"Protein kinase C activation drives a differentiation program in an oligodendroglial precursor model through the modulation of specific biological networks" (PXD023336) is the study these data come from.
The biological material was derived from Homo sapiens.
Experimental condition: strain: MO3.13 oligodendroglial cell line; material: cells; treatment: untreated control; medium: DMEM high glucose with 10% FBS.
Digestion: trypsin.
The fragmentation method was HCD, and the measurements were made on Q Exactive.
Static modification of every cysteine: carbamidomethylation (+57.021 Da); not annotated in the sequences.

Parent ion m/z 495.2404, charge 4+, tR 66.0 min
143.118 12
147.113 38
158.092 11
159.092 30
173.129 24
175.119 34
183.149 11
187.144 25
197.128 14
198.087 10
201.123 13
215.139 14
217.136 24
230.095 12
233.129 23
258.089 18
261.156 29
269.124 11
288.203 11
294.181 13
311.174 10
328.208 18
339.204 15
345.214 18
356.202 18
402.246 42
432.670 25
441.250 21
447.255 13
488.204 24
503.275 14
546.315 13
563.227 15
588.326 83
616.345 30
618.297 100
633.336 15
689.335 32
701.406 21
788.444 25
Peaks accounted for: 147.113 is y1, 261.156 is y3, 447.255 is y5, 633.336 is y6, 356.202 is b4, 503.275 is b5, 618.297 is b6, 689.335 is b7, 328.208 is a4, 159.092 is W immonium
Putative peptide: RAGAFDAVPCYHWSVGGK - 90%
PTMs: only the fixed ones | Calculated monoisotopic mass: 1976.9316 Da | Bond coverage: 8 of 17 | Species: Homo sapiens | Stretches of unproven order: R1-A4, V8-H12, S14-V15